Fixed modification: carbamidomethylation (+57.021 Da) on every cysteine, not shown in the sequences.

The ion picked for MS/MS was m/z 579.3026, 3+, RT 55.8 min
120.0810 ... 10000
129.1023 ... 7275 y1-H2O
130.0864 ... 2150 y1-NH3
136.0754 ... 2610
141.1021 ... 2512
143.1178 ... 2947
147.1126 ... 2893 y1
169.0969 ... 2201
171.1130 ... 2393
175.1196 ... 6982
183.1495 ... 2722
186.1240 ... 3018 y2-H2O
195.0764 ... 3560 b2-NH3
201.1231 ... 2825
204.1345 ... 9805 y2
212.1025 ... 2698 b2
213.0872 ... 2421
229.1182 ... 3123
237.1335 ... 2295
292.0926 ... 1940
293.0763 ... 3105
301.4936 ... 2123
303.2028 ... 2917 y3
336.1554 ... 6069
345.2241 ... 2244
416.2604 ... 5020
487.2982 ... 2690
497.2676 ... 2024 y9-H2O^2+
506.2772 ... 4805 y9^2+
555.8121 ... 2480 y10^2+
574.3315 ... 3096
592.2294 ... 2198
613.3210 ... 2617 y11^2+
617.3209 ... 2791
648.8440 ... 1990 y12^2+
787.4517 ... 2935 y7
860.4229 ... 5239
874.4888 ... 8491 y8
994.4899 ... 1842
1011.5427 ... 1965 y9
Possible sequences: {"NPDLADVHSLEELVGK": "very high"}
Modifications: none | Theoretical neutral mass: 1734.8788 Da | Matched intensity: 43% | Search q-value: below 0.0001 | Taxon: Streptomyces peucetius | Order taken from the database: N1-P2, D3-L4, L10-L13
Likely co-fragmented peptide: AVAQALVDSPAFSVVGGGDSAAAVR/4 at m/z 579.56, with 171.1130 -> b2 | 175.1196 -> y1 | 345.2241 -> y3 | 416.2604 -> y4 | 487.2982 -> y5 | 574.3315 -> y6 | 860.4229 -> y10

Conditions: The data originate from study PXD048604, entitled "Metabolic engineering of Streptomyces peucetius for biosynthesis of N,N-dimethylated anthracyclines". Organism of origin: Streptomyces peucetius subsp. caesius. Enzyme used for proteolysis: trypsin. Instrument: Q Exactive HF; fragmentation: HCD.